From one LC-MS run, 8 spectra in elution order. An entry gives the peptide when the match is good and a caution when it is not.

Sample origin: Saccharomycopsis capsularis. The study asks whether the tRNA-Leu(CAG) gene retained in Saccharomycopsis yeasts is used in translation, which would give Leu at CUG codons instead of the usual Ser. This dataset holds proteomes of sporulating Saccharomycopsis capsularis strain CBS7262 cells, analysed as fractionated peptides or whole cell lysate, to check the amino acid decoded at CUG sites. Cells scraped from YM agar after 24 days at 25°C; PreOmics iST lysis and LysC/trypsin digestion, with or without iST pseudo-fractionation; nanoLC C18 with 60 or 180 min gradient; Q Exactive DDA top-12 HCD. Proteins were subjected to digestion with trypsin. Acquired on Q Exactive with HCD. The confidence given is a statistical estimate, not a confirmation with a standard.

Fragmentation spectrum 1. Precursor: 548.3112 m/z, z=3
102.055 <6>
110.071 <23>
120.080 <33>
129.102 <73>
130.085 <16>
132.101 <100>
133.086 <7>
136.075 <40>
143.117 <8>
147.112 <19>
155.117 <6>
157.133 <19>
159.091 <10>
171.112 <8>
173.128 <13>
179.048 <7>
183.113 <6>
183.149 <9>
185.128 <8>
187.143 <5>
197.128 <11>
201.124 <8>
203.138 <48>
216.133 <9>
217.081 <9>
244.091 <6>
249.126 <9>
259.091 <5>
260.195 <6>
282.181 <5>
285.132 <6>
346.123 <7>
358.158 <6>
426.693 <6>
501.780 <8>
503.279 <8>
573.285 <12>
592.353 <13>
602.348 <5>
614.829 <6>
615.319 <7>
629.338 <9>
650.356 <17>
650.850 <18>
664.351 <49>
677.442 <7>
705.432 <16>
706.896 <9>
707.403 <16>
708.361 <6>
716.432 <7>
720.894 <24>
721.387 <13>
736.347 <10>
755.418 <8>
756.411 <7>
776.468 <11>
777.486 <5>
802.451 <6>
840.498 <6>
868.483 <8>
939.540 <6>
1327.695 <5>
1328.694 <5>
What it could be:
  KSEEVYPGRPLAIAL, 0.90
Share of listed intensity explained: 40%
Cleavages seen: 6 of 14
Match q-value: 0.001
Observed mass: 1641.912 Da
Residues the ladder does not order: K1-S2, E3-V5, P7-A12
Peak labels: 102.055 [imm E], 132.101 [y1], 136.075 [imm Y], 185.128 [y2-H2O], 203.138 [y2], 216.133 [b2], 282.181 [internal PLA], 346.123 [internal SEE], 358.158 [internal EEV], 573.285 [b5], 592.353 [internal PGRPLA], 664.351 [b12^2], 720.894 [b13^2], 736.347 [b6], 756.411 [b14^2], 1327.695 [b12], 1328.694 [b12 M+1]

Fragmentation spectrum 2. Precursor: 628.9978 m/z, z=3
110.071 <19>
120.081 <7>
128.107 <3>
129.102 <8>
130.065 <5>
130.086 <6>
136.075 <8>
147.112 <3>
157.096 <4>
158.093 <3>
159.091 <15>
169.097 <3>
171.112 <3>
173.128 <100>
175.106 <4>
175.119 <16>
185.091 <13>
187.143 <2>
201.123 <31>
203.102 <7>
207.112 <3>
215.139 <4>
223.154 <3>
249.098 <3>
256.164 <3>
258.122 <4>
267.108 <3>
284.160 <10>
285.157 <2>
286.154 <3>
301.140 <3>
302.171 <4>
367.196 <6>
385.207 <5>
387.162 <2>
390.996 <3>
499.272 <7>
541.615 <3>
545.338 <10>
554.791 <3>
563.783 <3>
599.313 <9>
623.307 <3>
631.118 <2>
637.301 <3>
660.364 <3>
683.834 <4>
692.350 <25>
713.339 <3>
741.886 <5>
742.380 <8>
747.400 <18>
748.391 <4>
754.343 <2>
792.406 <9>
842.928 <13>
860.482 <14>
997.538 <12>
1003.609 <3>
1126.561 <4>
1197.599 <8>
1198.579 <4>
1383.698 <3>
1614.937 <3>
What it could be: unassigned
Observed mass: 1883.972 Da

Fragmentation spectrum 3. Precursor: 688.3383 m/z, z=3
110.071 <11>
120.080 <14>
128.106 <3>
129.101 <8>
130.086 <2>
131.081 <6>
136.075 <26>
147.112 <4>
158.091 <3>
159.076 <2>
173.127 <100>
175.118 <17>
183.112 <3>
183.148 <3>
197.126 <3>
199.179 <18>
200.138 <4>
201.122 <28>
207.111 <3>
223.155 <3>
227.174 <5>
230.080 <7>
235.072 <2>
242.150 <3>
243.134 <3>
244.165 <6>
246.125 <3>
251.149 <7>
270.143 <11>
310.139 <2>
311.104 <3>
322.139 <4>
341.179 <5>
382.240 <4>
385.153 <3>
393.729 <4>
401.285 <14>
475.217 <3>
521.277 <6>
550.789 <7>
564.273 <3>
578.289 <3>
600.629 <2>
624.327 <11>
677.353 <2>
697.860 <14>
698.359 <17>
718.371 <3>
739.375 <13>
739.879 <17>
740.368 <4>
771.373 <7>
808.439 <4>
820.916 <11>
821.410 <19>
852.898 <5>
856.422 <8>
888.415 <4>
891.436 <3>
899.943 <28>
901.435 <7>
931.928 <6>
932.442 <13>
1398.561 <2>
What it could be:
  SLSAYM(+15.99)FFANENRD(+14.02)IVR, 0.55
  SLSAYM(+15.99)FFANENR(+14.02)DIVR, 0.30
  another sequence or form, 0.15
Observed mass: 2061.993 Da
Peak labels (first sequence): 120.080 [imm F], 131.081 [internal SA-CO], 136.075 [imm Y], 158.091 [y1-NH3], 159.076 [internal SA], 173.127 [a2], 175.118 [y1], 183.112 [b2-H2O], 201.122 [b2], 270.143 [b3-H2O], 311.104 [internal YM(+15.99)], 322.139 [internal SAY], 341.179 [b4-H2O], 393.729 [y6^2], 550.789 [y9^2], 624.327 [y10^2], 697.860 [y11^2], 698.359 [y11^2 M+1], 739.375 [y12-CH4SO^2], 739.879 [y12-CH4SO^2 M+1], 771.373 [y12^2], 852.898 [y13^2], 856.422 [y14-CH4SO^2], 888.415 [y14^2], 899.943 [y15-CH4SO^2], 931.928 [y15^2]

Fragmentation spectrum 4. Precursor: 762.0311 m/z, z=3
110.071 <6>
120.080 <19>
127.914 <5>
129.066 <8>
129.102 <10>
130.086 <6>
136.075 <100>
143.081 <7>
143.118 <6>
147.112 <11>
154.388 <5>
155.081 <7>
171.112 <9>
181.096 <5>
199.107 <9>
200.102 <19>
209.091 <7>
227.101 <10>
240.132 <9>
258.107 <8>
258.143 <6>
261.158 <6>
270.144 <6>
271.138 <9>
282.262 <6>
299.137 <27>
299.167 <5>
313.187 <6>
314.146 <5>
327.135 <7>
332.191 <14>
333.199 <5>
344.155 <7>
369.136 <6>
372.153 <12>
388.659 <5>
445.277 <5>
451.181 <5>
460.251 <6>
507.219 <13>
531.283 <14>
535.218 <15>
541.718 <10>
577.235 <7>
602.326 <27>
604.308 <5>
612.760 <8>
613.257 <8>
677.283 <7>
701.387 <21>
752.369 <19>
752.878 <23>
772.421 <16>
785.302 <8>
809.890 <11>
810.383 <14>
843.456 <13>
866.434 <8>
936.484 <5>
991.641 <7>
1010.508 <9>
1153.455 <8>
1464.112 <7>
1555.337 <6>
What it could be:
  EPYYLDPEAAAAGAAAVAAQGQK + a sodium ion in place of a proton (+21.982 Da) (site open), 0.90
Observed mass: 2283.071 Da
Peak labels: 129.066 [internal AG], 129.102 [y1-H2O], 130.086 [y1-NH3], 136.075 [imm Y], 143.081 [internal AA], 143.118 [internal AV-CO], 147.112 [y1], 171.112 [internal AV], 199.107 [a2], 200.102 [internal AQ], 209.091 [b2-H2O], 227.101 [b2], 258.143 [y2-NH3], 271.138 [internal AAQ], 313.187 [internal AAAV], 314.146 [internal QGQ], 332.191 [y3], 372.153 [b3-H2O], 460.251 [y4], 531.283 [y5], 535.218 [b4-H2O], 602.326 [y6], 701.387 [y7], 752.369 [y17^2], 752.878 [y17^2 M+1], 772.421 [y8], 809.890 [y18^2], 843.456 [y9], 866.434 [y19^2], 1153.455 [b10-H2O]

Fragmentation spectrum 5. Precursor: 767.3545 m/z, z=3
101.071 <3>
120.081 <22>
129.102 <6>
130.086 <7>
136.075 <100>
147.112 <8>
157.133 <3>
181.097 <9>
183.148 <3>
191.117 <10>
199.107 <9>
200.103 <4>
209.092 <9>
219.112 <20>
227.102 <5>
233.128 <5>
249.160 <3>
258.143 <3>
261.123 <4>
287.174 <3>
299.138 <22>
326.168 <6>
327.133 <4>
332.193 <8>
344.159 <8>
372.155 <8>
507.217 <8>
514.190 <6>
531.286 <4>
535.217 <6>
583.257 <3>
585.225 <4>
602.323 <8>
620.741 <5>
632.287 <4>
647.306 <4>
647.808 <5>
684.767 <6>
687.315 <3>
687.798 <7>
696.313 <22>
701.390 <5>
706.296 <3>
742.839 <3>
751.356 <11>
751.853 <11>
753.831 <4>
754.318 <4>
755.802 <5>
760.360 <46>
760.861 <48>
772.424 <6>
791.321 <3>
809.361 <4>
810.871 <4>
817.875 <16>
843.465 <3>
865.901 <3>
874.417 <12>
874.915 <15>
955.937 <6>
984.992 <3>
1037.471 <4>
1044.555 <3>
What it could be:
  EPYYLDPEAAAAGAAAVAAQGQK + a calcium ion in place of two protons (+37.947 Da) (site open), 0.90
Observed mass: 2299.042 Da
Peak labels: 101.071 [imm Q], 129.102 [y1-H2O], 130.086 [y1-NH3], 136.075 [imm Y], 147.112 [y1], 199.107 [a2], 200.103 [internal AQ], 209.092 [b2-H2O], 227.102 [b2], 233.128 [internal PY-CO], 258.143 [y2-NH3], 261.123 [internal PY], 299.138 [internal YY-CO], 326.168 [internal LDP], 327.133 [internal YY], 332.193 [y3], 372.155 [b3-H2O], 531.286 [y5], 535.217 [b4-H2O], 602.323 [y6], 701.390 [y7], 751.356 [y17-H2O^2], 751.853 [y17-NH3^2], 760.360 [y17^2], 760.861 [y17^2 M+1], 772.424 [y8], 809.361 [y18-NH3^2], 817.875 [y18^2], 843.465 [y9], 865.901 [y19-NH3^2], 874.417 [y19^2], 874.915 [y19^2 M+1], 955.937 [y20^2], 1037.471 [y21^2]

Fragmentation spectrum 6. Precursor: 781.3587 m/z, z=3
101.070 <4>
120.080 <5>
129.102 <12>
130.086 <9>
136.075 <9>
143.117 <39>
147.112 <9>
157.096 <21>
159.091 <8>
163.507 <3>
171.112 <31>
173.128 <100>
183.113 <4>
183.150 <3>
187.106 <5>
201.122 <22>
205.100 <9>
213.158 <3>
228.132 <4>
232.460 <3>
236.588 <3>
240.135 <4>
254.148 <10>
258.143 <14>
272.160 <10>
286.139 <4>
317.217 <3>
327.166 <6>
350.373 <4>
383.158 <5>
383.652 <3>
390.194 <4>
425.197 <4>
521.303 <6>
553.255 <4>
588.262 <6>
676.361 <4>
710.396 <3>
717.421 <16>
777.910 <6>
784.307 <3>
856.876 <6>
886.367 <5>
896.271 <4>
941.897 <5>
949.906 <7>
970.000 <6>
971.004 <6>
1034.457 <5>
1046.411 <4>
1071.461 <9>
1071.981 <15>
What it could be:
  SLGSVGEPIAPEIWEWYNEK, carrying a calcium ion in place of two protons (+37.947 Da) at an undetermined site, 0.40
  another sequence or form, 0.60
Observed mass: 2341.054 Da
Peak labels: 129.102 [y1-H2O], 130.086 [y1-NH3], 136.075 [imm Y], 143.117 [internal LG-CO], 147.112 [y1], 157.096 [internal VG], 159.091 [imm W], 171.112 [internal LG], 173.128 [a2], 183.113 [b2-H2O], 187.106 [internal SV], 201.122 [b2], 240.135 [b3-H2O], 258.143 [b3], 286.139 [internal VGE], 327.166 [b4-H2O], 390.194 [y3], 553.255 [y4], 856.876 [y13^2], 949.906 [y15^2], 1034.457 [y17-NH3^2], 1071.461 [y18^2]

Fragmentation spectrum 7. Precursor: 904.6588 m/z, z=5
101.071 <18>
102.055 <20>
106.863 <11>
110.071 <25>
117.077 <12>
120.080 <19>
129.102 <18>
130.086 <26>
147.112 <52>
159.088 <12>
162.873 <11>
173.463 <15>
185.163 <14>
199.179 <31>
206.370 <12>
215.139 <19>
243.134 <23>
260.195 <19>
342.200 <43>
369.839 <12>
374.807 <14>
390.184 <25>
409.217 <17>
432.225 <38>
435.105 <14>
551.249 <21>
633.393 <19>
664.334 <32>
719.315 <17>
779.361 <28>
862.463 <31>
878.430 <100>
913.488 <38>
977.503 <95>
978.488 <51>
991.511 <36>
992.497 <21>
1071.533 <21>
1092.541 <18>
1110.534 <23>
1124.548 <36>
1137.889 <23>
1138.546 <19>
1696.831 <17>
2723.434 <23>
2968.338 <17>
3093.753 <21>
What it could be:
  LGEHNIDVLE(+14.02)GNE(+14.02)QFINAAKIITHPNFNGNTLDNDIM(+15.99)LIK, 0.15
  LGEHNIDVLE(+14.02)GNEQFINAAK(+14.02)IITHPNFNGNTLDNDIM(+15.99)LIK, 0.05
  LGEHNIDVLEGNE(+14.02)QFINAAK(+14.02)IITHPNFNGNTLDNDIM(+15.99)LIK, 0.05
  another sequence or form, 0.75
Observed mass: 4518.258 Da
Peak labels (first sequence): 101.071 [imm Q], 102.055 [imm E], 110.071 [imm H], 120.080 [imm F], 129.102 [y1-H2O], 130.086 [y1-NH3], 147.112 [y1], 215.139 [internal IT], 260.195 [y2], 390.184 [b7^2], 551.249 [b5], 633.393 [y5], 664.334 [b6], 779.361 [b7], 862.463 [y7], 878.430 [b8], 913.488 [y8-CH4SO], 991.511 [b9]

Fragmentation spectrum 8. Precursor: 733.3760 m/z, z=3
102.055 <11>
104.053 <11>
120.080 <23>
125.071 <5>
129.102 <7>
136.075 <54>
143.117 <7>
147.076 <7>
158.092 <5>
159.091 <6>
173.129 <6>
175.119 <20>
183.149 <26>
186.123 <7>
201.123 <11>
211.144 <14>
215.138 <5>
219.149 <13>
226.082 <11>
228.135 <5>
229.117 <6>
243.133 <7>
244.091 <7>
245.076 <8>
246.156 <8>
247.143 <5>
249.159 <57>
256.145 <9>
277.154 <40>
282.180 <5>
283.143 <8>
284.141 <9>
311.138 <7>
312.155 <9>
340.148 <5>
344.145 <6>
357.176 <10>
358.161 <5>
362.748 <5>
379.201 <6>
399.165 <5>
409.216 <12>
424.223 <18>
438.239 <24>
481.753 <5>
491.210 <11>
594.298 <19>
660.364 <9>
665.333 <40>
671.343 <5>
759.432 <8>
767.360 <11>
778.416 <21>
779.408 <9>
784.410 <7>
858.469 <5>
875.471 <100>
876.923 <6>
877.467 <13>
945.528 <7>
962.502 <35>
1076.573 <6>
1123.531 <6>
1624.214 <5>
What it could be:
  IYFVQ(+0.98)DIENLSPLANAYAR, 0.70
  IYFVQDIEN(+0.98)LSPLANAYAR, 0.15
Observed mass: 2197.106 Da
Peak labels (first sequence): 102.055 [imm E], 120.080 [imm F], 136.075 [imm Y], 158.092 [y1-NH3], 173.129 [internal LS-CO], 175.119 [y1], 183.149 [internal PL-CO], 201.123 [internal LS], 211.144 [internal PL], 215.138 [internal IE-CO], 219.149 [internal FV-CO], 226.082 [internal EN-H2O], 228.135 [internal NL], 229.117 [internal VQ(+0.98)], 243.133 [internal IE], 244.091 [internal EN], 245.076 [internal Q(+0.98)D], 246.156 [y2], 247.143 [internal FV], 249.159 [a2], 277.154 [b2], 282.180 [internal PLA], 283.143 [internal YF-CO], 311.138 [internal YF], 344.145 [internal VQ(+0.98)D], 357.176 [internal IEN], 358.161 [internal Q(+0.98)DI], 409.216 [y3], 424.223 [b3], 438.239 [y8^2], 481.753 [y9^2], 491.210 [internal FVQ(+0.98)D], 594.298 [y5], 665.333 [y6], 767.360 [b6], 778.416 [y7], 875.471 [y8], 962.502 [y9], 1123.531 [b9]